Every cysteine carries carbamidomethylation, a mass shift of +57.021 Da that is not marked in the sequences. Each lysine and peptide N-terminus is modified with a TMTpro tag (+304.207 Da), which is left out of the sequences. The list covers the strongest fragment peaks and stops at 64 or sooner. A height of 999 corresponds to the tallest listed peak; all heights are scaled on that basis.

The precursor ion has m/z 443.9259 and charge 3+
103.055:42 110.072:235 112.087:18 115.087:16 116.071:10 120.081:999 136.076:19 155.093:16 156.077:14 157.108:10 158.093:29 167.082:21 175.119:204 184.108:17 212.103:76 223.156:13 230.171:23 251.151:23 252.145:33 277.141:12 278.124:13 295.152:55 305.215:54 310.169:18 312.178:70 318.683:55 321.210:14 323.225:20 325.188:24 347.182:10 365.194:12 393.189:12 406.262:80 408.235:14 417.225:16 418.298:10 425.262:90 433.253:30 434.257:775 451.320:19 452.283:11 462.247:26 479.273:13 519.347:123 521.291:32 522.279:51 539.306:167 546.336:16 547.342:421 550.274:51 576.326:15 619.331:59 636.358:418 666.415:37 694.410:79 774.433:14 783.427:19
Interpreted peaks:
  175.119 y1 +R
  312.178 y2 +H
  425.262 y3 +L
  539.306 y4 +N
  636.358 y5 +P
  318.683 y5++
  783.427 y6 +F
  434.257 b1 +E
  547.342 b2 +I
  694.410 b3 +F
  157.108 y1-H2O
  158.093 y1-NH3
  295.152 y2-NH3
  408.235 y3-NH3
  522.279 y4-NH3
  619.331 y5-NH3
  310.169 y5-NH3++
  406.262 a1
  519.347 a2
  666.415 a3
  184.108 internal PN-CO
  212.103 internal PN
  223.156 internal LH-CO
  251.151 internal LH
  325.188 internal PNL
  365.194 internal NLH
  462.247 internal PNLH
  110.072 H immonium
  112.087 R-NH3 immonium
  120.081 F immonium
  305.215 cleaved tag
Best match: EIFPNLHR
ID confidence: 0.99
PTMs: only the fixed ones
Molecular formula: C55[13C]7H97N15[15N]2O15
Monoisotopic mass: 1328.7526 Da
Mass error: +2.5 ppm
Bonds covered: 7 of 7
Protein: Malignant fibrous histiocytoma-amplified sequence 1 (MFHAS1, Q9Y4C4)
Species: Homo sapiens
Precursor neutral mass: 1328.756 Da

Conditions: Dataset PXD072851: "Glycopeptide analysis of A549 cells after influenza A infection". Sample details: organism: Homo sapiens; influenza A virus; strain: A549; material: cells; fraction: F13. Proteins were cut into peptides with trypsin. The fragmentation method was HCD.